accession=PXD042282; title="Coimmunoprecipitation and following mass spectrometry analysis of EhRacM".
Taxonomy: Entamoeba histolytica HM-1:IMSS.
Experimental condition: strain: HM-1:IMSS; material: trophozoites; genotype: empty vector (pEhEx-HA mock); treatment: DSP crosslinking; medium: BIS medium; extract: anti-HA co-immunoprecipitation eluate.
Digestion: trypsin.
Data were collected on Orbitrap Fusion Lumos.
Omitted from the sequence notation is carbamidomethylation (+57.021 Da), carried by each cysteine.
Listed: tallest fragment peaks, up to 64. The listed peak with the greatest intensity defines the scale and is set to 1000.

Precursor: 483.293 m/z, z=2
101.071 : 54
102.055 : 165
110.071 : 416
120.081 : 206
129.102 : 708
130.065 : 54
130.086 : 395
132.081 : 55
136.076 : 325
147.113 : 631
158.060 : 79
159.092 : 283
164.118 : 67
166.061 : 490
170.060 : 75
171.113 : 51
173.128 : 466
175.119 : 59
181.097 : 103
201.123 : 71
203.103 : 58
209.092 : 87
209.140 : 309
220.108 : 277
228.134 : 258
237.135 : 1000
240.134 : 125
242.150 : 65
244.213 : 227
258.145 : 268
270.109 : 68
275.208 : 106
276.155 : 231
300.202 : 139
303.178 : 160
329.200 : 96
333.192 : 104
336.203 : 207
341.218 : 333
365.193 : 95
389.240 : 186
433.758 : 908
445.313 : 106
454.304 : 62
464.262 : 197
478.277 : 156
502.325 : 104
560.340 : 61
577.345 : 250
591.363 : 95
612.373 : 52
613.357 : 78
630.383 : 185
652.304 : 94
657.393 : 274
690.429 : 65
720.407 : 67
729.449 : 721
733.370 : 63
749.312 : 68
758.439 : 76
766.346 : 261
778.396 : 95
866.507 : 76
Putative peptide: VHVQIIEK
Reliability: secure
Runners-up: none close
Molecular formula: C44H76N12O12
Calculated mass: 964.5706 Da
Matched intensity: 62%
Bond coverage: 7 of 7
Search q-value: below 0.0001
From protein: Ubiquitin carboxyl-terminal hydrolase (EHI_012290, C4LTM2)
Organism: Entamoeba histolytica
Precursor neutral mass: 964.571 Da
Peak labels:
147.113 → y_1
276.155 → y_2
389.240 → y_3
502.325 → y_4
630.383 → y_5
729.449 → y_6
866.507 → y_7
433.758 → y_7^2
237.135 → b_2
336.203 → b_3
464.262 → b_4
577.345 → b_5
690.429 → b_6
129.102 → y_1-H2O
130.086 → y_1-NH3
258.145 → y_2-H2O
612.373 → y_5-H2O
613.357 → y_5-NH3
209.140 → a_2
228.134 → int(VQ)
242.150 → int(QI)
341.218 → int(VQI)
365.193 → int(HVQ)
454.304 → int(VQII)
478.277 → int(HVQI)
101.071 → Imm-Q
102.055 → Imm-E
110.071 → Imm-H